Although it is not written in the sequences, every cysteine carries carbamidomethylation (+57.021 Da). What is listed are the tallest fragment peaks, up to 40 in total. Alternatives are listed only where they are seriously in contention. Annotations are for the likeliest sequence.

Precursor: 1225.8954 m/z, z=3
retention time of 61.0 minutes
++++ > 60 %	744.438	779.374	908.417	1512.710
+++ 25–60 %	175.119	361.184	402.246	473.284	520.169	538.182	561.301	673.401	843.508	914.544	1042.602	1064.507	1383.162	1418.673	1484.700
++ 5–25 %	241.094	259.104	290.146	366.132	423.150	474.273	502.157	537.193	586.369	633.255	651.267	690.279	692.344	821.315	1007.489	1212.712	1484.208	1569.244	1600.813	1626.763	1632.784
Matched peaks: b5-17 at 520.169 | b5 at 537.193 | b6-17 at 633.255 | b3-18 at 241.094 | b8-17 at 821.315 | b7-17 at 690.279 | b3 at 259.104
Candidates, best first:
  NGSYDIGMACGVESMSLADRGNPGNITSRLM(+15.99)EKE | 0.30
  NGSYDIGMACGVESM(+15.99)SLADRGNPGNITSRLMEKE | 0.20
  NGSYDIGM(+15.99)ACGVESMSLADRGNPGNITSRLMEKE | 0.10
Neutral mass: 3674.664 Da

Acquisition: The sample was taken from Homo sapiens. Peptide fragmentation: HCD.